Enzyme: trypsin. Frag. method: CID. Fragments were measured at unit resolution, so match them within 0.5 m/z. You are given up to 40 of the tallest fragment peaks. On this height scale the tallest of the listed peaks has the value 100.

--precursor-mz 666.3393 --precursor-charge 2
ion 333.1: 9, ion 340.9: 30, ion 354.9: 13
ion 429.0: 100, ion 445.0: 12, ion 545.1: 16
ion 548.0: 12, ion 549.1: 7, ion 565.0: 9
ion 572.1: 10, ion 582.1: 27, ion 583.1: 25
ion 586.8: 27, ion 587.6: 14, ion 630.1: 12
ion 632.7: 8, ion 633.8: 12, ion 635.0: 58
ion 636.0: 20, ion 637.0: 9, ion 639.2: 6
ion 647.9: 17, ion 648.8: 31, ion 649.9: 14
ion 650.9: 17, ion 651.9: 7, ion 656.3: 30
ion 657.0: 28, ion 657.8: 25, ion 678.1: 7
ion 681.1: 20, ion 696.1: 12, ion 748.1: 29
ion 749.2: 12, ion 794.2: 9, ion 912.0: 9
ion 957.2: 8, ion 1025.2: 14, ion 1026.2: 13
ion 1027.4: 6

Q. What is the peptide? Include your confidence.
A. TSGEYLVHNGVR
Probability: 99%
Other possibilities: n/a

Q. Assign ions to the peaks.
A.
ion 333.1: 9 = unknown, ion 340.9: 30 = y6^2+, ion 354.9: 13 = unknown
ion 429.0: 100 = unknown, ion 445.0: 12 = y4, ion 545.1: 16 = unknown
ion 548.0: 12 = unknown, ion 549.1: 7 = unknown, ion 565.0: 9 = y5-NH3
ion 572.1: 10 = y10^2+, ion 582.1: 27 = y5, ion 583.1: 25 = unknown
ion 586.8: 27 = unknown, ion 587.6: 14 = unknown, ion 630.1: 12 = unknown
ion 632.7: 8 = unknown, ion 633.8: 12 = unknown, ion 635.0: 58 = unknown
ion 636.0: 20 = unknown, ion 637.0: 9 = unknown, ion 639.2: 6 = unknown
ion 647.9: 17 = unknown, ion 648.8: 31 = unknown, ion 649.9: 14 = unknown
ion 650.9: 17 = unknown, ion 651.9: 7 = unknown, ion 656.3: 30 = unknown
ion 657.0: 28 = p-H2O^2+, ion 657.8: 25 = unknown, ion 678.1: 7 = unknown
ion 681.1: 20 = y6, ion 696.1: 12 = unknown, ion 748.1: 29 = unknown
ion 749.2: 12 = unknown, ion 794.2: 9 = y7, ion 912.0: 9 = unknown
ion 957.2: 8 = y8, ion 1025.2: 14 = unknown, ion 1026.2: 13 = unknown
ion 1027.4: 6 = unknown

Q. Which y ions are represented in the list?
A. y4, y5, y6, y7, y8 and y10.

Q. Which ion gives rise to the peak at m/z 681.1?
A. You are looking at y6 at m/z 681.1, which corresponds to the last 6 residues (VHNGVR), charge 1+.

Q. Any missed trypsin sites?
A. None were missed.